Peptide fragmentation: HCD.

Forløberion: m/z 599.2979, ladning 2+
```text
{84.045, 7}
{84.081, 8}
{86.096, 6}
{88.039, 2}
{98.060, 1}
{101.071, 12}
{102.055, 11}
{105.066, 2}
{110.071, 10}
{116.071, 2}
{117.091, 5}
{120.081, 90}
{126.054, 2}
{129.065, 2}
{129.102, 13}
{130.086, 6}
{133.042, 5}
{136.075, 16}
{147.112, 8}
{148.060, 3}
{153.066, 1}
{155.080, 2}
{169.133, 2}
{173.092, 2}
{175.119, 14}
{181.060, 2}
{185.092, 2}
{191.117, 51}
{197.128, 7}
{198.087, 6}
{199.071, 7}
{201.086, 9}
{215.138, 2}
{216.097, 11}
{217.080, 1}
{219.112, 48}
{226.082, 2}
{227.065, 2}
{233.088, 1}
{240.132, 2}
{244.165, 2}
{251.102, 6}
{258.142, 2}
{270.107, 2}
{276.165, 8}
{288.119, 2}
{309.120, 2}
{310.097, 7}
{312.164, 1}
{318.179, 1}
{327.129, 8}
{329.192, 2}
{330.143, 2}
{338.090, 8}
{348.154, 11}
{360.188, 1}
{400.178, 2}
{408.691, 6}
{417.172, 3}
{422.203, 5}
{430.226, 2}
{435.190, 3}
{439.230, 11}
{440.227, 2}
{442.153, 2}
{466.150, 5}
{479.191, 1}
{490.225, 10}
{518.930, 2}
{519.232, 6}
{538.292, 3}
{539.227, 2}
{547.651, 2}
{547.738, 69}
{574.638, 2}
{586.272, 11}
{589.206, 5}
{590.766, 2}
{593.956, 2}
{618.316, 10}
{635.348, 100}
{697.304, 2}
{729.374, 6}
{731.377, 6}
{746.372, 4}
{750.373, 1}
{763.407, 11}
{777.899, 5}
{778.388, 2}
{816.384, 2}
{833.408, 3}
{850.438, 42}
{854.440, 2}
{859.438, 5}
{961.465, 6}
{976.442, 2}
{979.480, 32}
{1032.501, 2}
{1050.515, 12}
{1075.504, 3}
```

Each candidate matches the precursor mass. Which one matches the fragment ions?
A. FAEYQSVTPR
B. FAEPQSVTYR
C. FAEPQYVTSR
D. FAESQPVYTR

D, FAESQPVYTR.

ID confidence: 99%
What each peak is: imm E-H2O 84.045 | imm Q 101.071 | imm E 102.055 | imm F 120.081 | imm Y 136.075 | int. PV-CO 169.133 | int. AE-CO 173.092 | y1 175.119 | a2 191.117 | int. PV 197.128 | int. SQ-H2O 198.087 | int. ES-H2O 199.071 | int. AE 201.086 | int. SQ 216.097 | int. ES 217.080 | b2 219.112 | int. AES-H2O 270.107 | y2 276.165 | int. AES 288.119 | y5++ 318.179 | b3-H2O 330.143 | b3 348.154 | int. PVY 360.188 | b4-H2O 417.172 | y3-NH3 422.203 | b4 435.190 | y3 439.230 | y4 538.292 | y5 635.348 | y6 763.407 | y7-NH3 833.408 | y7 850.438 | y8-H2O 961.465 | y8 979.480 | y9-H2O 1032.501 | y9 1050.515